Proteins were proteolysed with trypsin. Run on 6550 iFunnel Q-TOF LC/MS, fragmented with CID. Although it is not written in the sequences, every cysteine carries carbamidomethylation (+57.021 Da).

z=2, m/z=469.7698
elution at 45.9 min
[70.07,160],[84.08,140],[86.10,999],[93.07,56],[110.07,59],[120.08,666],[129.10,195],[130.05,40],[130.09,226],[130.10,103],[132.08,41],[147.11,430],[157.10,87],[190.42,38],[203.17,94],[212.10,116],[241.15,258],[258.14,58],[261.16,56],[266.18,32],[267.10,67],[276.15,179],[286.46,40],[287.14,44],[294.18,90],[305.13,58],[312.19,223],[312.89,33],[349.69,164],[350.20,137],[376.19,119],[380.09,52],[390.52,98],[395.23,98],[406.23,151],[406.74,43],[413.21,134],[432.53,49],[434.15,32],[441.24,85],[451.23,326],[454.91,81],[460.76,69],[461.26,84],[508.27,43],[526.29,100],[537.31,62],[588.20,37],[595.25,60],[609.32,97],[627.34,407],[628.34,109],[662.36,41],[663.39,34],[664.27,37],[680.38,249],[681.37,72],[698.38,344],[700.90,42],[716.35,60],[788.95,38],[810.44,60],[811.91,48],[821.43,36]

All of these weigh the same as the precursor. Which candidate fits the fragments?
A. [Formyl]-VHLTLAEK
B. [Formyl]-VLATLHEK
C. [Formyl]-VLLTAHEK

Answer B: [Formyl]-VLATLHEK. Match counts for b and y ions: 4 for A, 11 for B and 8 for C.

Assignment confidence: fairly high, 90%
Annotation: 84.08 = imm K-NH3, 86.10 = imm L/I, 110.07 = imm H, 130.09 = y1-NH3, 147.11 = y1, 241.15 = b2, 258.14 = y2-H2O, 267.10 = int. HE, 276.15 = y2, 294.18 = b3-H2O, 312.19 = b3, 349.69 = y6++, 395.23 = b4-H2O, 406.23 = y7++, 413.21 = y3, 460.76 = precursor-H2O++, 461.26 = precursor-NH3++, 526.29 = y4, 609.32 = y5-H2O, 627.34 = y5, 663.39 = b6, 680.38 = y6-H2O, 681.37 = y6-NH3, 698.38 = y6